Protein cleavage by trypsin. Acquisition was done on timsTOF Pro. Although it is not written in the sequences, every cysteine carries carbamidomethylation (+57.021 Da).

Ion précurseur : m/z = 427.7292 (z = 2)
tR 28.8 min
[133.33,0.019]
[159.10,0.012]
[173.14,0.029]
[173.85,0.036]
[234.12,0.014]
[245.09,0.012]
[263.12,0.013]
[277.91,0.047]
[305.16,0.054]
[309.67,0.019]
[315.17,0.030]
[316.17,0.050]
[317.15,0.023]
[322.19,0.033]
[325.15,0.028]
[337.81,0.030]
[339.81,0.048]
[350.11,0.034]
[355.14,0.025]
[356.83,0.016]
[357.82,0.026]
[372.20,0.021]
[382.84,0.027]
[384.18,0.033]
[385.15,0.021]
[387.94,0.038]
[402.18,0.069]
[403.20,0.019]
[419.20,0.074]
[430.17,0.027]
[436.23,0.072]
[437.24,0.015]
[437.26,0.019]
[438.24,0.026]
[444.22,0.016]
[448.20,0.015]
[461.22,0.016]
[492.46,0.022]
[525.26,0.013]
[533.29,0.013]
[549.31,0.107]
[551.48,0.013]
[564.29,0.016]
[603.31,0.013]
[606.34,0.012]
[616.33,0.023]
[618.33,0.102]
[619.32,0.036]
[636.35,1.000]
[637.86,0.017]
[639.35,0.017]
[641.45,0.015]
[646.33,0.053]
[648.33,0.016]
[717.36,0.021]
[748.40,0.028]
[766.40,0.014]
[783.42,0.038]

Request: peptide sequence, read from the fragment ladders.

Precursor: m/z 427.7292; charge: 2+; neutral mass: 853.444 Da.

The y ladder begins at 19.018 (water plus a proton) and is read from the C-terminus:
y2 322.19: +303.17 = maybe F + R; order not shown
y3 436.23: +114.04 = N
y4 549.31: +113.08 = L/I
y5 636.35: +87.04 = S
y6 783.42: +147.07 = F
From the final y ion to the full peptide (MH+): 71.03 = A

Reading, N- to C-terminus: AFSLN[303.17] (unresolved stretches are given as masses). L is written for L/I.

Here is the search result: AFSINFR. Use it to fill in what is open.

Gap 303.17 -> FR (303.170)
The whole peptide comes to 853.445 Da, against 853.444 measured.

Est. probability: 0.99
Fragment matches:
m/z 305.16: y(2)-NH3
m/z 309.67: y(5)-H2O++
m/z 315.17: int. SIN
m/z 322.19: y(2)
m/z 419.20: y(3)-NH3
m/z 436.23: y(3)
m/z 549.31: y(4)
m/z 618.33: y(5)-H2O
m/z 619.32: y(5)-NH3
m/z 636.35: y(5)
m/z 783.42: y(6)